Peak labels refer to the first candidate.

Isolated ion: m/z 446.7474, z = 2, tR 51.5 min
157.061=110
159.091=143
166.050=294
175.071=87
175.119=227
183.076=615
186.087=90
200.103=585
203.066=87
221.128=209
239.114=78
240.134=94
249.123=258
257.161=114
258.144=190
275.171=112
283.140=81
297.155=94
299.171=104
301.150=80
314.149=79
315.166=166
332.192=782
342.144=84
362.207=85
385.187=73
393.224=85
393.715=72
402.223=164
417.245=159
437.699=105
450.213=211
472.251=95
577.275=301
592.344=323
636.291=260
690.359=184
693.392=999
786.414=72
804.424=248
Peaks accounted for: 275.171 y2 +QK | 332.192 y3 +G | 592.344 y5 +FL | 693.392 y6 +T | 200.103 b2 +AQ | 301.150 b3 +T | 257.161 y2-H2O | 258.144 y2-NH3 | 315.166 y3-NH3 | 804.424 y7-NH3 | 402.223 y7-H2O++ | 183.076 b2-NH3 | 283.140 b3-H2O | 186.087 internal GQ | 221.128 internal TF-CO | 249.123 internal TF | 299.171 internal LGQ | 362.207 internal TFL
Proposed peptide: AQTFLGQK
Est. probability: 99%
Mods: none | Molecular formula: C40H65N11O12 | Calculated mass: 891.4814 Da | Mass error: -1.3 ppm | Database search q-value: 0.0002 | Protein: DNA-directed RNA polymerase subunit beta (rpoB, Q5LMQ5) | Neutral mass: 891.480 Da | Stretches of unproven order: A1-Q2, F4-L5, Q7-K8

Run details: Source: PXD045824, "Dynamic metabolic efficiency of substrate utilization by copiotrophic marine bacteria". Species listed for the study: Alteromonas macleodii and Ruegeria pomeroyi DSS-3. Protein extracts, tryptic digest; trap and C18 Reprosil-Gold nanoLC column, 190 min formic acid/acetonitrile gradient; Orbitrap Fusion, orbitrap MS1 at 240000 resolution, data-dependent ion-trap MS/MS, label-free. Conditions of this sample: strain: DSS-3; material: cells; medium: acetate. Digestion: trypsin. Acquisition was done on Orbitrap Fusion.